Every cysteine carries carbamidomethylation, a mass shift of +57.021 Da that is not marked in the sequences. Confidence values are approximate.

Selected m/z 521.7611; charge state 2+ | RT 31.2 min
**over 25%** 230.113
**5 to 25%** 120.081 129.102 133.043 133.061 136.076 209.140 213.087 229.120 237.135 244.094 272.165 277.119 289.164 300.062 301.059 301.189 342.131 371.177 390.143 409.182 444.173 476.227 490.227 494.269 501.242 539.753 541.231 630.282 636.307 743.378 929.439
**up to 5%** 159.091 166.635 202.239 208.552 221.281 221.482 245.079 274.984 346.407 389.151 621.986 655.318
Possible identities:
1. LDALEPDNR [secure, 99%]
Calculated monoisotopic mass: 1041.5091 Da; Precursor mass error: -1.4 ppm; Bonds covered: 6 of 8; Precursor neutral mass: 1041.508 Da
Fragment annotation: {"229.120": "b2", "272.165": "a3", "289.164": "y2", "501.242": "y4", "630.282": "y5", "743.378": "y6", "929.439": "y8"}

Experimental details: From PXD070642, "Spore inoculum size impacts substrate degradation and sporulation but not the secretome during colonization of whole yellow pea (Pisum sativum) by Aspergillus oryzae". Species in the dataset: Lathyrus oleraceus and Aspergillus oryzae RIB40. Sample details: material: aqueous extract of colonized pea; time: 7 days; medium: whole yellow pea (solid-state fermentation). Digestion protease: trypsin. The data come from Orbitrap Exploris 480.